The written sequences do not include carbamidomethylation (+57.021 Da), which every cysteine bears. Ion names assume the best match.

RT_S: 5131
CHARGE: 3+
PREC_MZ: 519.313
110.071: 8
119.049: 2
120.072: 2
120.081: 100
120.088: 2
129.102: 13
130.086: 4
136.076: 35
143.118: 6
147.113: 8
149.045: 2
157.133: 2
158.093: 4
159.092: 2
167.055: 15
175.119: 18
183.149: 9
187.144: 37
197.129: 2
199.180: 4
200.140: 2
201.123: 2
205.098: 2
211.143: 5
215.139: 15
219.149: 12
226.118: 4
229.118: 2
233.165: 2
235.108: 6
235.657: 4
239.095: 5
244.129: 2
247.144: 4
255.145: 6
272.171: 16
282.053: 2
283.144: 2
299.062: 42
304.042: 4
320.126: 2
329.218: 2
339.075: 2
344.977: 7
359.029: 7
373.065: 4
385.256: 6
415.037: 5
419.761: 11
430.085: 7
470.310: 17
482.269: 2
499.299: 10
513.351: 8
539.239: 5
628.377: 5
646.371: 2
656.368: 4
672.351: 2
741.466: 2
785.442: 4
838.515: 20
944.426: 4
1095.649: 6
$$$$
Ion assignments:
y1	175.119
y2	272.171
y4	513.351
y5	628.377
y6	741.466
y7	838.515
y7++	419.761
y10	1095.649
b2	215.139
y1-NH3	158.093
y2-NH3	255.145
b2-H2O	197.129
a2	187.144
internal-LP-CO	183.149
internal-LD-CO	201.123
internal-LP	211.143
internal-FV-CO	219.149
internal-VSG-H2O	226.118
internal-LD	229.118
internal-VSG	244.129
internal-FV	247.144
imm F	120.081
Candidate: TLFVSGLPLDIKPR [0.98]
Modifications: none
Elemental formula: C73H122N18O19
Calculated monoisotopic mass: 1554.9134 Da
Species: Homo sapiens
Order not shown by the fragments: T1-L2, F3-V4, S5-L7, I11-K12

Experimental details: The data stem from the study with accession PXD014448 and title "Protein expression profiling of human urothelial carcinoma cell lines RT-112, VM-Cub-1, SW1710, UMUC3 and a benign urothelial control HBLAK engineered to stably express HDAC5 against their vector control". The sample is from Homo sapiens. Sample conditions: strain: RT-112; material: cultured cells; genotype: empty vector control; health: urothelial carcinoma; medium: DMEM GlutaMAX with 10% fetal calf serum. Proteolytic enzyme: trypsin. Instrument: Q Exactive (fragmentation by HCD).